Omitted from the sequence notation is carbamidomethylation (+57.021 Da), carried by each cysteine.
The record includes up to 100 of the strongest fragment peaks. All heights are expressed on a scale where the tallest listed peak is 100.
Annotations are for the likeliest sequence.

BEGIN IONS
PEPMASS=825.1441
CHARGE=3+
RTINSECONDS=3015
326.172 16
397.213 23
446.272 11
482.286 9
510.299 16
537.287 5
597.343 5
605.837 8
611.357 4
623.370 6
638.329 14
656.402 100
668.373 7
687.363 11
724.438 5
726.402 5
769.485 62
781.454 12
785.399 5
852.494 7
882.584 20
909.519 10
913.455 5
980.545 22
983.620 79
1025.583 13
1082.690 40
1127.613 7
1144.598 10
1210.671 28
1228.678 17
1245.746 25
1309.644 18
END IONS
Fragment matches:
- y6, 656.402
- y9, 983.620
- y7, 769.485
- y10, 1082.690
- b15-18, 1210.671
- y11, 1245.746
- b13, 980.545
- b15, 1228.678
- internal PLD, 326.172
- b10, 781.454
- b12, 909.519
- b9, 668.373
- b14, 1127.613
- b11, 852.494
- y11(2+), 623.370
- b8, 611.357
First choice: AIIGAGAGGLAGAFTYVTLLPLDAIK
Confidence in the match: strong
Modified residues: none | Chemical formula: C116H189N27O32 | Calculated mass: 2472.3992 Da | Matched intensity: 71% | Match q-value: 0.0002 | Residues the ladder does not order: A1-G8, T18-L19, P21-K26

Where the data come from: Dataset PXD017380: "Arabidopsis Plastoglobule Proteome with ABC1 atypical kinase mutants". Species of origin: Arabidopsis thaliana. Experimental condition: strain: Col-0; time: 2.5 weeks growth; medium: soil, 16 hour photoperiod. Digestion of the proteins employed trypsin. The measurements were made on Q Exactive.